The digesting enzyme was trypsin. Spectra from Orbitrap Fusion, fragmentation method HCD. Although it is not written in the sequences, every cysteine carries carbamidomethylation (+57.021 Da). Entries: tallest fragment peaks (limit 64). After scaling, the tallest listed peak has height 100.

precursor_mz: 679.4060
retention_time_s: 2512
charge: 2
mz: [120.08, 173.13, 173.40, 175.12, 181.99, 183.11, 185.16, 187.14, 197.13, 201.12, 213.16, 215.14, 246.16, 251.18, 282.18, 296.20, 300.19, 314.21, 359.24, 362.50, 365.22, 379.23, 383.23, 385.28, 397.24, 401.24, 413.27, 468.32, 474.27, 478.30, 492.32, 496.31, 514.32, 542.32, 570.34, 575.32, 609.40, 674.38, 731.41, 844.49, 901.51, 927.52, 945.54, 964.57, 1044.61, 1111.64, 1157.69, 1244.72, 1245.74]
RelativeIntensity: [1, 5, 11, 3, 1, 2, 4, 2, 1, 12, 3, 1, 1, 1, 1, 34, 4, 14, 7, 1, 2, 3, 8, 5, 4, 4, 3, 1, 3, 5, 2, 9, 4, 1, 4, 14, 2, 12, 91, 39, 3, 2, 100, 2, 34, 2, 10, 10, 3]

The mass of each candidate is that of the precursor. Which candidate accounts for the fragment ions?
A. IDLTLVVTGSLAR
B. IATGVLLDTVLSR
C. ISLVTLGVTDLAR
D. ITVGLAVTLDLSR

C: ISLVTLGVTDLAR. b and y ion matches: 4 for A, 2 for B, 16 for C and 5 for D.

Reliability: almost certain
Assigned peaks: 175.12 -> y1 | 246.16 -> y2 | 359.24 -> y3 | 474.27 -> y4 | 575.32 -> y5 | 674.38 -> y6 | 731.41 -> y7 | 844.49 -> y8 | 945.54 -> y9 | 1044.61 -> y10 | 1157.69 -> y11 | 1244.72 -> y12 | 201.12 -> b2 | 314.21 -> b3 | 413.27 -> b4 | 514.32 -> b5 | 927.52 -> y9-H2O | 570.34 -> y11-H2O^2 | 183.11 -> b2-H2O | 296.20 -> b3-H2O | 496.31 -> b5-H2O | 609.40 -> b6-H2O | 173.13 -> a2 | 385.28 -> a4 | 185.16 -> internal-LV-CO | 187.14 -> internal-TL-CO | 197.13 -> internal-TL-H2O | 213.16 -> internal-LV | 215.14 -> internal-TL | 282.18 -> internal-SLV-H2O | 300.19 -> internal-SLV